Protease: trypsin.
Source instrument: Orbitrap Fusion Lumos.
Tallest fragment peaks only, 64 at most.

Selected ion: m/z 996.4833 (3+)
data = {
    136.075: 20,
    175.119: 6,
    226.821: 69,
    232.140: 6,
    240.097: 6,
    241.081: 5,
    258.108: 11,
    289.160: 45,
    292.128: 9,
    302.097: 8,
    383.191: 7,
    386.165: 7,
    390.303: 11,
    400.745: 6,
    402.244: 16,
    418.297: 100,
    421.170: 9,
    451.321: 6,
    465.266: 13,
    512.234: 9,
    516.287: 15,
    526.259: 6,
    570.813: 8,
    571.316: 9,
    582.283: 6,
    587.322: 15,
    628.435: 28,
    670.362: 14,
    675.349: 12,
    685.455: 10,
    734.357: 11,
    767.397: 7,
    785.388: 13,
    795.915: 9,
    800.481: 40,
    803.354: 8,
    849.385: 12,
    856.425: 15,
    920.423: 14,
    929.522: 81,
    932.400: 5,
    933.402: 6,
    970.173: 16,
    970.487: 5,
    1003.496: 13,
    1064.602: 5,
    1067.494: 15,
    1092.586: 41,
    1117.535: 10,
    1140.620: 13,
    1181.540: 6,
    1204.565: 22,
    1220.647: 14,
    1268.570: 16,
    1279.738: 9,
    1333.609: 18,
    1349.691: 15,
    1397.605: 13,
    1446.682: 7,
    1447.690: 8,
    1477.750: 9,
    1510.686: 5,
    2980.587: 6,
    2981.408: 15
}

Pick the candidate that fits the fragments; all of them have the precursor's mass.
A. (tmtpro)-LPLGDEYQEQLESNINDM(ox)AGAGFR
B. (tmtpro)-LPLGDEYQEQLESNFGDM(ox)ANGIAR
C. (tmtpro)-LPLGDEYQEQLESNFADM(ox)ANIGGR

C - (tmtpro)-LPLGDEYQEQLESNFADM(ox)ANIGGR. How many b and y ions match? 15 for A, 16 for B and 23 for C.

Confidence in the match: secure, 99%
Explained peaks: 418.297 = b1, 929.522 = b6, 289.160 = y3, 1092.586 = b7, 800.481 = b5, 628.435 = b3, 1204.565 = y12-64, 136.075 = immonium Y, 1333.609 = y13-64, 1268.570 = y12, 402.244 = y4, 856.425 = y9-64, 587.322 = y6, 1349.691 = b9, 516.287 = y5, 1067.494 = y10, 670.362 = y7-64, 1220.647 = b8, 920.423 = y9, 1397.605 = y13, 785.388 = y8-64, 1003.496 = y10-64, 849.385 = y8, 258.108 = internal QE, 390.303 = a1, 734.357 = y7, 685.455 = b4, 1117.535 = y11-64, 512.234 = internal PLGDE, 421.170 = internal EYQ, 292.128 = internal YQ, 1477.750 = b10, 302.097 = internal GDE, 386.165 = internal QEQ, 383.191 = internal PLGD, 240.097 = internal QE-18, 175.119 = y1, 1181.540 = y11, 232.140 = y2, 1510.686 = y14